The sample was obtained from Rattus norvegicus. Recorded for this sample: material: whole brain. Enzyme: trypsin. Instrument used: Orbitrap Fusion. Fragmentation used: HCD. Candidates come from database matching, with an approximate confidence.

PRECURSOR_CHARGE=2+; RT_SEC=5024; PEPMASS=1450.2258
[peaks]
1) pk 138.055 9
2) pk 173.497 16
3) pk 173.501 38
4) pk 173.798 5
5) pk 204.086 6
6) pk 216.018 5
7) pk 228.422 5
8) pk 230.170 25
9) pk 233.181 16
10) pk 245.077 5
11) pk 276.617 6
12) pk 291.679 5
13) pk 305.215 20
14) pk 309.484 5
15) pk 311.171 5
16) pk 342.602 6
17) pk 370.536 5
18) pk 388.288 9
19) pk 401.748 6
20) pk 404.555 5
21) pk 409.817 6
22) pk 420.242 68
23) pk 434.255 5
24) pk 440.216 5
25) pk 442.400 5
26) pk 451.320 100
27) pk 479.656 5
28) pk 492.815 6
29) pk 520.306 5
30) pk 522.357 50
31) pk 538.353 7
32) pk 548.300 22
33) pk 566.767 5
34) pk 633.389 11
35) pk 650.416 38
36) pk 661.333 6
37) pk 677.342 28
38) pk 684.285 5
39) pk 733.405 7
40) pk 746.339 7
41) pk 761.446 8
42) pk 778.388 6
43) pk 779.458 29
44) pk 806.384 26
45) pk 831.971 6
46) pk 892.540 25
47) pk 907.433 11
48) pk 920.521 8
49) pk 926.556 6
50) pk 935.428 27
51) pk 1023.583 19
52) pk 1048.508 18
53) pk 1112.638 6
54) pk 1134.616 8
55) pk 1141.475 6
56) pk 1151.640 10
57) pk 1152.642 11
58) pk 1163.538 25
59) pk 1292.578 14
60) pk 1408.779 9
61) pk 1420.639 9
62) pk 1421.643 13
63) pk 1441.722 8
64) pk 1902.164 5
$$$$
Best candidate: [TMTpro]-DQEEELDEQAGSIQMLEQAK[TMTpro] (0.99)
PTMs: a TMTpro tag on the N-terminus and a TMTpro tag on K20 | Molecular formula: C109[13C]14H201N27[15N]4O46S | Calculated mass: 2898.4414 Da | Precursor mass error: -1.5 ppm | Cleavages seen: 17 of 19 | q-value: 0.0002 | Taxon: Rattus norvegicus
Annotation: {"internal DE": 245.077, "intact tag": 305.215, "b1": 420.242, "y1": 451.320, "a2": 520.306, "y2": 522.357, "b2": 548.300, "y3-NH3": 633.389, "y3": 650.416, "b3": 677.342, "y4-H2O": 761.446, "a4": 778.388, "y4": 779.458, "b4": 806.384, "y5": 892.540, "a5": 907.433, "b5": 935.428, "y6": 1023.583, "b6": 1048.508, "y7-NH3": 1134.616, "y7": 1151.640, "y7 13C": 1152.642, "b7": 1163.538, "b8": 1292.578, "y10": 1408.779, "b9": 1420.639, "b9 13C": 1421.643, "precursor-NH3 2+": 1441.722}